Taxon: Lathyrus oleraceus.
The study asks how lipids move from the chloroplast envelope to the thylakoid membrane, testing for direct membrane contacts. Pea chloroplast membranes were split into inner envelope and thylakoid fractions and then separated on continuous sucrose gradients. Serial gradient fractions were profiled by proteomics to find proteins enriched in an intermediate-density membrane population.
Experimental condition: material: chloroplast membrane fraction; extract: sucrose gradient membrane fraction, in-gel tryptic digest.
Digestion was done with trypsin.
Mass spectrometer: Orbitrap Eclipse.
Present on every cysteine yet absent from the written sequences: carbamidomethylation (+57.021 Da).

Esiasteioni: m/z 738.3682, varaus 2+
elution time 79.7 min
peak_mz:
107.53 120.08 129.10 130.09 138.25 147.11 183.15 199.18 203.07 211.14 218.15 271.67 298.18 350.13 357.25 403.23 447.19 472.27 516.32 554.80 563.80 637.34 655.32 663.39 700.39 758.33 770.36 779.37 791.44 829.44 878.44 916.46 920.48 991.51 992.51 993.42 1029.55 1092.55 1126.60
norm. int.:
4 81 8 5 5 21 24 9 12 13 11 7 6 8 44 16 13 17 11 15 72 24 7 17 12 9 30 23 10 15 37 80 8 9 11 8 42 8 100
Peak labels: imm F (120.08) | y1-H2O (129.10) | y1-NH3 (130.09) | y1 (147.11) | PL-CO internal (183.15) | b2 (203.07) | PL internal (211.14) | PLS internal (298.18) | b3 (350.13) | y3 (357.25) | b4 (447.19) | y4 (472.27) | y10-H2O++ (554.80) | y10++ (563.80) | y11++ (637.34) | y6 (700.39) | y7 (829.44) | y8 (916.46) | y9 (1029.55) | y10 (1126.60)
Best match: SDFPLSEEVDPIK 99%
Mods: none; Error: +1.8 ppm; Intensity explained: 72%; Cleavages seen: 9 of 12; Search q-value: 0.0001; Protein: Uncharacterized protein (KIW84_031725, A0A9D4XRE4); Position in protein: 92-104; Organism: Pisum sativum; Observed mass: 1474.722 Da